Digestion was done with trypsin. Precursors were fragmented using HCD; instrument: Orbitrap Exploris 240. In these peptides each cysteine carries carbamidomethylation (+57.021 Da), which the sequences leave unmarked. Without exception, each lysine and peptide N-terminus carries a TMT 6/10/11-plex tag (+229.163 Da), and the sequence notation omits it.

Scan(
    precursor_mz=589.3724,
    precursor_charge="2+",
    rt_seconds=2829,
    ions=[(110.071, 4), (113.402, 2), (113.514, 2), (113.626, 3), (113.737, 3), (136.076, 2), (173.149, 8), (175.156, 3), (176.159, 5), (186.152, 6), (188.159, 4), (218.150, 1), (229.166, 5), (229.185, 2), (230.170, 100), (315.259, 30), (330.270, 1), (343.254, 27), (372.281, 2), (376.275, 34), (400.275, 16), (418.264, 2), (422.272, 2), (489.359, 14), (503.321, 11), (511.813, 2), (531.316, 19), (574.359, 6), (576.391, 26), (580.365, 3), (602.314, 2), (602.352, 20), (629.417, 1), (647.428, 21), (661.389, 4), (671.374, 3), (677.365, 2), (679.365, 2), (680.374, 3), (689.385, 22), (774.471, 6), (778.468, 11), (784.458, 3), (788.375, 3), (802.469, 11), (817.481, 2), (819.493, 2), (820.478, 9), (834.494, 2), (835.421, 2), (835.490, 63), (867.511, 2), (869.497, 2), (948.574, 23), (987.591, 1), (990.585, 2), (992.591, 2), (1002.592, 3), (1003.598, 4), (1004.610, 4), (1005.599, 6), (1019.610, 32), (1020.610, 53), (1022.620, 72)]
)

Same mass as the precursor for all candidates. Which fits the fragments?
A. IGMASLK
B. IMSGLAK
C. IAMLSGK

Chosen: A (IGMASLK).

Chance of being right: 99%
Assignments: cleaved tag = 230.17; a1 = 315.26; b1 = 343.25; a2 = 372.28; y1 = 376.28; b2 = 400.28; y2 = 489.36; a3 = 503.32; b3 = 531.32; a4 = 574.36; y3 = 576.39; p-H2O++ = 580.37; b4 = 602.35; y4-H2O = 629.42; y4 = 647.43; a5 = 661.39; b5-H2O = 671.37; b5 = 689.39; a6 = 774.47; y5 = 778.47; b6-H2O = 784.46; b6 = 802.47; y6-H2O = 817.48; y6 = 835.49